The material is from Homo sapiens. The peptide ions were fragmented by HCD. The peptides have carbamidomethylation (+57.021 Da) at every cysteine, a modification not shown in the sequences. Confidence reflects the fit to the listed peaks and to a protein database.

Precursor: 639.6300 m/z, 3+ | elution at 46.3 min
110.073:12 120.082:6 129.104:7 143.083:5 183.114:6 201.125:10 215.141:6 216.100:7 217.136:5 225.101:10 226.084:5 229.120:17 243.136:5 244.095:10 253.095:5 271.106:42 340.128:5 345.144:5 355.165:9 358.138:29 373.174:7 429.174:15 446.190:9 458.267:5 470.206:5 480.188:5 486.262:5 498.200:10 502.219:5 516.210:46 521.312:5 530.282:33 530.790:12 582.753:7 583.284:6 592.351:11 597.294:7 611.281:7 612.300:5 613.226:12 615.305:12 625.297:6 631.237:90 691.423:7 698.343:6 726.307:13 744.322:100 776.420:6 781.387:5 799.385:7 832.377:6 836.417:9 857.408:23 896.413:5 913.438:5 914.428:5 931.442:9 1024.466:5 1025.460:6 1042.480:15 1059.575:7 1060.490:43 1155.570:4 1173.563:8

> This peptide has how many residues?
It contains 18 residues.

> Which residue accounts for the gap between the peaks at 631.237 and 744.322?
They sit 113.085 apart, and that matches leucine or isoleucine (L/I) (residue mass 113.084).

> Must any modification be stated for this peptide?
None to report.

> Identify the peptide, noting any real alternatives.
1. LDGSLETTNEILDSASHD: 0.99

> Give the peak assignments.
y(7) at 744.322; y(6) at 631.237; y(5) at 516.210; b(10) at 1060.490; y(2) at 271.106; y(3) at 358.138; y(8) at 857.408; b(2) at 229.120; y(4) at 429.174; b(10)-H2O at 1042.480; y(7)-H2O at 726.307; y(6)-H2O at 613.226; b(6) at 615.305; H immonium at 110.073; a(2) at 201.125; y(5)-H2O at 498.200; internal NE at 244.095; internal SH at 225.101; internal ETTN at 446.190; b(4)-H2O at 355.165; b(9) at 931.442; b(11) at 1173.563; b(8)-H2O at 799.385; b(6)-H2O at 597.294; b(4) at 373.174; internal TN at 216.100; b(7)-H2O at 698.343; internal LE-CO at 215.141; b(9)-H2O at 913.438; internal TNE at 345.144; y(2)-H2O at 253.095; b(9)-NH3 at 914.428; internal LE at 243.136; y(3)-H2O at 340.128; a(5) at 458.267; internal NE-H2O at 226.084; b(5) at 486.262; b(11)-H2O at 1155.570

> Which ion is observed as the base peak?
The ion y(7) gives the peak at m/z 744.322; it corresponds to the last 7 residues (LDSASHD), charge 1+.

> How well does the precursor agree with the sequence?
The error is +1.8 ppm relative to the theoretical m/z of 639.6288.